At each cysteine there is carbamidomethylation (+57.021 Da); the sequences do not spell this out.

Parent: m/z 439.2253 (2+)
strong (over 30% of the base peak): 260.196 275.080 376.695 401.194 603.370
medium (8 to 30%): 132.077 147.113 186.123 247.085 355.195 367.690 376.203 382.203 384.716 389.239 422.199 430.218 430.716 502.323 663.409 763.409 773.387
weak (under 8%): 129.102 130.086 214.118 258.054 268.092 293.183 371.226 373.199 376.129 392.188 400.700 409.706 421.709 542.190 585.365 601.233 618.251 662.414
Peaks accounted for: {"y(1)-H2O": 129.102, "y(1)-NH3": 130.086, "y(1)": 147.113, "a(2)": 247.085, "b(2)-NH3": 258.054, "y(2)": 260.196, "b(2)": 275.080, "y(5)-H2O++": 293.183, "y(3)-H2O": 371.226, "y(6)-H2O++": 373.199, "b(3)": 376.129, "y(6)++": 382.203, "y(3)": 389.239, "p-H2O++": 430.218, "p-NH3++": 430.716, "y(4)": 502.323, "y(5)-H2O": 585.365, "b(5)-NH3": 601.233, "y(5)": 603.370, "b(5)": 618.251}
Plausible peptides: {"NCTLELK": "confident, 99%"}
PTMs: only the fixed ones
Intensity explained: 56%
Neutral mass: 876.436 Da

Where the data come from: Sample details: run type: standard. Dissociation method: HCD. No biological sample was used; the peptides were synthesised.